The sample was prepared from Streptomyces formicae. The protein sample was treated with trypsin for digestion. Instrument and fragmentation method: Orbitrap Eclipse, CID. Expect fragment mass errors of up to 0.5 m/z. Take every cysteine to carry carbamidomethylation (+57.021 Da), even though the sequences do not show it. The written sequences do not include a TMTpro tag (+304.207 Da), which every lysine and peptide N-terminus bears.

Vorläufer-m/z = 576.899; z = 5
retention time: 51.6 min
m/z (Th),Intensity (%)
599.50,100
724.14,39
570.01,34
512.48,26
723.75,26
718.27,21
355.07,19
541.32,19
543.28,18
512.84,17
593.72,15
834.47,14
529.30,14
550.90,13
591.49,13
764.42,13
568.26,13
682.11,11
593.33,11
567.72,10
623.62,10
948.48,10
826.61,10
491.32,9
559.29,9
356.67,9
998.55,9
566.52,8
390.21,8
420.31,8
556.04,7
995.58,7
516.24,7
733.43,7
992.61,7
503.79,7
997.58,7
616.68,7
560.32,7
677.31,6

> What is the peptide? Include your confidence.
VSVEDNHPYRPTALVADHGQTGGR
Confidence: 99%

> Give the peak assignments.
- y17^3, 599.50
- b17^3, 724.14
- b7^2, 543.28
- y15^3, 512.84
- b5, 834.47
- y12^2, 591.49
- b6, 948.48
- y23^3, 826.61
- b2, 491.32
- y7^2, 356.67
- y4, 390.21
- y11^2, 556.04
- y10, 997.58